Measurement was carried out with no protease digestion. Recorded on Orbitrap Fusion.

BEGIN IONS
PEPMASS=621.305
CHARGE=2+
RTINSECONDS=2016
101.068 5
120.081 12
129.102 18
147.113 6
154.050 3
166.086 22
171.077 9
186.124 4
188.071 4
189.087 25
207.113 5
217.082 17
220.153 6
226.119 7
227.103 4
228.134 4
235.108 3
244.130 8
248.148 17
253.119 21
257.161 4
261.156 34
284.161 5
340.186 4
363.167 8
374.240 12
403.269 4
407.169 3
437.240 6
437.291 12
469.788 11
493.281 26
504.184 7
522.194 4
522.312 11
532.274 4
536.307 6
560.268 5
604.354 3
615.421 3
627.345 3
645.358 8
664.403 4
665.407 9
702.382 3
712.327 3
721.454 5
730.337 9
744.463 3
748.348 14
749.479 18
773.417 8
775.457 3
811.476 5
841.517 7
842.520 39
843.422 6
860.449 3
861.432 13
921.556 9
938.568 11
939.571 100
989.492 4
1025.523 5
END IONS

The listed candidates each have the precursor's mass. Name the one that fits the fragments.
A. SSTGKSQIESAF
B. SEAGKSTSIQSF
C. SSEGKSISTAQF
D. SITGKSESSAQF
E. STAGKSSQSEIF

Option B. The b and y ions that match come to 1 for A, 8 for B, 1 for C, 1 for D and 3 for E.

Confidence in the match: 0.99
Fragment assignments:
mz,ion
189.087,a2
166.086,y1
253.119,y2
217.082,b2
748.348,b8
861.432,b9
120.081,imm(F)
730.337,b8-18
363.167,y3-18
843.422,b9-18
560.268,b6
1025.523,y10
257.161,int(AGK)
989.492,b10
532.274,a6
235.108,y2-18
Probable co-eluting peptide: STIPPELVKQK, charge 2, m/z 620.37; its peaks: y1 147.113, y3 403.269, y5 615.421, y6 744.463, y7 841.517, y8 938.568